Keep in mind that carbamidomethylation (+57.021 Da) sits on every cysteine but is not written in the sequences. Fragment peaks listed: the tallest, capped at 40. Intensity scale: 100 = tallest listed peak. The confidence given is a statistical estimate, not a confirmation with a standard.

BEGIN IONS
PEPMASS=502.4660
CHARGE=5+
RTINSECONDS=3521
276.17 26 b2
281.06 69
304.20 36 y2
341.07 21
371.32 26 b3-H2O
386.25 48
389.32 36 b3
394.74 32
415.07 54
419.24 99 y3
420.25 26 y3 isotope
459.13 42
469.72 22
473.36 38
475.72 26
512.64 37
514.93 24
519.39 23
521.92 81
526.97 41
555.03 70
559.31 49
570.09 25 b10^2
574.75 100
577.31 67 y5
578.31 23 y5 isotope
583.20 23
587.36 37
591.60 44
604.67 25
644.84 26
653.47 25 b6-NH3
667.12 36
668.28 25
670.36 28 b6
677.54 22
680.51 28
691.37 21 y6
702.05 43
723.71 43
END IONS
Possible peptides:
* FKLPAIKNEPPKHYGPNSADRE, 0.90
Monoisotopic mass: 2507.2921 Da | Bonds covered: 8 of 21 | Organism: Schizosaccharomyces pombe | Neutral mass: 2507.294 Da | Order taken from the database: F1-K2, P4-I6, K7-P10, P11-P16, S18-A19, R21-E22

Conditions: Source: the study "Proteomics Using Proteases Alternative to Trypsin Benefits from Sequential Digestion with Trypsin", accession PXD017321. The sample was taken from Schizosaccharomyces pombe OY26. The sample: strain: oy26; material: whole cell lysate; extract: in-gel digest with GluC. The protein sample was treated with Glu-C for digestion. Instrument and fragmentation method: LTQ Orbitrap Elite, CID. Fragment tolerance: 0.5 m/z.